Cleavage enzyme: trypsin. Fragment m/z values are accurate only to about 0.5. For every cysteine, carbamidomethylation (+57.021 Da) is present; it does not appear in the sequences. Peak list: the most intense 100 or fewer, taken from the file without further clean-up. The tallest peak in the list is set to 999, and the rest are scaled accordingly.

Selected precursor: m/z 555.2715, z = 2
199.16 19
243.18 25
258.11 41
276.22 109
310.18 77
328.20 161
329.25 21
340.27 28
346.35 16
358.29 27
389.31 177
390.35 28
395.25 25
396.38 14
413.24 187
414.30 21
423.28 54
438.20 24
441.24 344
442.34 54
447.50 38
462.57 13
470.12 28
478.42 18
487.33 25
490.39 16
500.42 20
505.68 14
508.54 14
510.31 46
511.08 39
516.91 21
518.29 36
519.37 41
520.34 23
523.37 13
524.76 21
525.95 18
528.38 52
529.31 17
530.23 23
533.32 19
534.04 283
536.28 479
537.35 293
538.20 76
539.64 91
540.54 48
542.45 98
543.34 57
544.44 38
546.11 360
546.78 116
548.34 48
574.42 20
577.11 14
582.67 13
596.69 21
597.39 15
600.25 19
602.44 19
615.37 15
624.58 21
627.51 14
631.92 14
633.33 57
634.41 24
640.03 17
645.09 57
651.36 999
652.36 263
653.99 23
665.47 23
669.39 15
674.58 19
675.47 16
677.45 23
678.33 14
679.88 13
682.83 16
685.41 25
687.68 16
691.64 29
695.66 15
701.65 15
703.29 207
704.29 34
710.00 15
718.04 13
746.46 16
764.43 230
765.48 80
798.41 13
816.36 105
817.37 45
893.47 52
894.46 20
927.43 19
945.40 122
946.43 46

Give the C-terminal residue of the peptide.
Lysine, symbol K.

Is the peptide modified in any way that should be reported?
No.

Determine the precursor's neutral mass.
From (m/z − 1.00728) × 2 we get 1108.528 Da.

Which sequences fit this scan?
ESELDFLEK [very strong]

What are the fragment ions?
{"651.36": "y5", "536.28": "y4", "546.11": "prec-18^2", "441.24": "b4-18", "652.36": "y5 13C", "764.43": "y6", "703.29": "b6-18", "389.31": "y3", "328.20": "b3-18", "945.40": "b8-18", "276.22": "y2", "816.36": "b7-18", "765.48": "y6 13C", "633.33": "y5-18", "442.34": "b4-18 13C", "893.47": "y7", "946.43": "b8-18 13C", "817.37": "b7-18 13C", "519.37": "y4-17", "518.29": "y4-18", "704.29": "b6-18 13C", "390.35": "y3 13C", "894.46": "y7 13C"}

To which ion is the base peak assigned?
m/z 651.36 is due to y5, that is, the last 5 residues (DFLEK), charge 1+.

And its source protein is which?
Dynamin-type G domain-containing protein (A0A8W8K731), residues 393 to 401; number of other genes with the same peptide: 1.

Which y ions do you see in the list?
y2, y3, y4, y5, y6 and y7.